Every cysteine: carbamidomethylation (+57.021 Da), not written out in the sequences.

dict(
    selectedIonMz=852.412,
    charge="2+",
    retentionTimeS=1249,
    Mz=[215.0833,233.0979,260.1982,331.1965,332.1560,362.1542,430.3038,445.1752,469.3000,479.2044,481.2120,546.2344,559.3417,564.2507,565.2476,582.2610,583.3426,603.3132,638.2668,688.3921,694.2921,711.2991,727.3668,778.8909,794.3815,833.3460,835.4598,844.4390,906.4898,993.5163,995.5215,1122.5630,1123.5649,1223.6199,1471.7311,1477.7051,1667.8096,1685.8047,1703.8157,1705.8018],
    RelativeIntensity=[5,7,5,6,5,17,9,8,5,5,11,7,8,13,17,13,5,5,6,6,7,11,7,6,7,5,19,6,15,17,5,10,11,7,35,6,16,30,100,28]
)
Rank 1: MTFTTESAFEEAVIK
Est. probability: 99%
Mods: none; Chemical formula: C76H118N16O26S; Theoretical neutral mass: 1702.8124 Da
Marked peaks: 215.0833: b2-H2O | 233.0979: b2 | 260.1982: y2 | 362.1542: b3-H2O | 430.3038: y4 | 481.2120: b4 | 559.3417: y5 | 564.2507: b5-H2O | 582.2610: b5 | 603.3132: y11-H2O^2 | 688.3921: y6 | 711.2991: b6 | 727.3668: y13-H2O^2 | 835.4598: y7 | 906.4898: y8 | 993.5163: y9 | 1122.5630: y10 | 1123.5649: y10+i | 1223.6199: y11 | 1471.7311: y13 | 1703.8157: precursor
Probable co-eluting peptide: LLLENPETFMGQSPK (2+), giving 331.1965: y3 | 469.3000: b4 | 583.3426: b5 | 1477.7051: y13

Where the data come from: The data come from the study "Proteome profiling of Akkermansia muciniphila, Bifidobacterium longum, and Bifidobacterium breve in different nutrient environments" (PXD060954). Organism of origin: Akkermansia muciniphila ATCC BAA-835. The sample: strain: ATCC BAA-835; treatment: monoculture; medium: BHI base medium; material: cell pellet; time: 24 h. Digest: trypsin. Instrument of acquisition: timsTOF Pro.